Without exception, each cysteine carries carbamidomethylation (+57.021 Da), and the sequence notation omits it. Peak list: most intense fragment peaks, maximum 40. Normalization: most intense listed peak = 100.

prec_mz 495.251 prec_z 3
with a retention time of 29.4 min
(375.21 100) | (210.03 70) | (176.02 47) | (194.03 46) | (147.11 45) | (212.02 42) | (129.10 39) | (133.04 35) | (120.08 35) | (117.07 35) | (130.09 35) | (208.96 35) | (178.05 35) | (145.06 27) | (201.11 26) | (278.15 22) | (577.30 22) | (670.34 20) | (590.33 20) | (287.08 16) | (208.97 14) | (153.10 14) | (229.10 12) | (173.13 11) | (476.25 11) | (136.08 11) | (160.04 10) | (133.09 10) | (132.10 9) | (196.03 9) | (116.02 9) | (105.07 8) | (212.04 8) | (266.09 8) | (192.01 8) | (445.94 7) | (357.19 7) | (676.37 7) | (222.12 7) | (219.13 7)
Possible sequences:
- GSCVRFTVTTPMK | 99%
PTMs: only the fixed ones
Formula: C63H106N18O19S2
Calculated monoisotopic mass: 1482.7323 Da
Backbone bonds with an ion: 8 of 12
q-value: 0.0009
Species: Macrostomum lignano
Marked peaks: 147.11 [y1], 278.15 [y2], 375.21 [y3], 476.25 [y4], 577.30 [y5], 676.37 [y6], 590.33 [y10^2], 670.34 [y11^2], 145.06 [b2], 129.10 [y1-H2O], 130.09 [y1-NH3], 357.19 [y3-H2O], 287.08 [b3-H2O], 117.07 [a2], 201.11 [internal PM-CO], 229.10 [internal PM], 120.08 [immonium F], 133.04 [immonium C(cam)]

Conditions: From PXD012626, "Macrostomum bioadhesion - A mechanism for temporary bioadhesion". Sample from Macrostomum lignano. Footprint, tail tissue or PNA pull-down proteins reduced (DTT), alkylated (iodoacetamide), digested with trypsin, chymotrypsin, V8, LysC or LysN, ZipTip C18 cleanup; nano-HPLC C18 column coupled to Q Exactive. Recorded for this sample: strain: DV1; material: adhesive footprints. Peptides were produced with trypsin as the protease. Run on Q Exactive, fragmented with HCD.